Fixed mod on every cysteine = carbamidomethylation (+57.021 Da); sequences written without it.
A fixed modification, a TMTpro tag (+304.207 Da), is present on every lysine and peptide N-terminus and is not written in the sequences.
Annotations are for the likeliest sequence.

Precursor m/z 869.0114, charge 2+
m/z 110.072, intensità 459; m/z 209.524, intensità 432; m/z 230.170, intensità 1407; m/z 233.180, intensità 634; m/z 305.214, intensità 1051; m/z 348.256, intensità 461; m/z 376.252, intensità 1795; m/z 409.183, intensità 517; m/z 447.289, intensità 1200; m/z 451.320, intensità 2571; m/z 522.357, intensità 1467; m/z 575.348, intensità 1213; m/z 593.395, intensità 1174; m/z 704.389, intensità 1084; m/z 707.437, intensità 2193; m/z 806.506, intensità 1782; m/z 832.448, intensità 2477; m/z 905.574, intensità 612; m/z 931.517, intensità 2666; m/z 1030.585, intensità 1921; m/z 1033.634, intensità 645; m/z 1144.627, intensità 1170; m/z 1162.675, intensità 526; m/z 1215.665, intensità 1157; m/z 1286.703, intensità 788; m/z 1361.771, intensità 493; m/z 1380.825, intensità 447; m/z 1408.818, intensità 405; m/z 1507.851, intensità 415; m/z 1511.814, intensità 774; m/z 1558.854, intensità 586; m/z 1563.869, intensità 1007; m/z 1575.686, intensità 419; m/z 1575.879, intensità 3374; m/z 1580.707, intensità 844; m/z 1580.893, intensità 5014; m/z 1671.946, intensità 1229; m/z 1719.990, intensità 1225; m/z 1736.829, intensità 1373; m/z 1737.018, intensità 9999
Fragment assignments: 451.320 [y1 +K], 522.357 [y2 +A], 593.395 [y3 +A], 707.437 [y4 +N], 806.506 [y5 +V], 905.574 [y6 +V], 1033.634 [y7 +Q], 1162.675 [y8 +E], 1361.771 [y10 +AQ], 376.252 [b1 +A], 447.289 [b2 +A], 575.348 [b3 +Q], 704.389 [b4 +E], 832.448 [b5 +Q], 931.517 [b6 +V], 1030.585 [b7 +V], 1144.627 [b8 +N], 1215.665 [b9 +A], 1286.703 [b10 +A], 348.256 [a1], 1737.018 [precursor], 305.214 [intact tag]
Leading candidate: AAQEQVVNAAK
Conf.: 99%
Chemical formula: C63[13C]14H131N17[15N]4O23; Precursor error: +0.3 ppm; Bond coverage: 10 of 10; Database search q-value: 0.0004; From protein: DnaJ homolog subfamily C member 2 (DNAJC2, A0A9F2PMY2); Taxon: Python bivittatus; Precursor neutral mass: 1736.008 Da

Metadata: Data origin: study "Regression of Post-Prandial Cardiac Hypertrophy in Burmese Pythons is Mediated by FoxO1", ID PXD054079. Sample: Python bivittatus. enzyme=trypsin. Source instrument: Q Exactive HF-X. Fragment peaks have been charge-reduced to 1+ wherever their charge could be determined.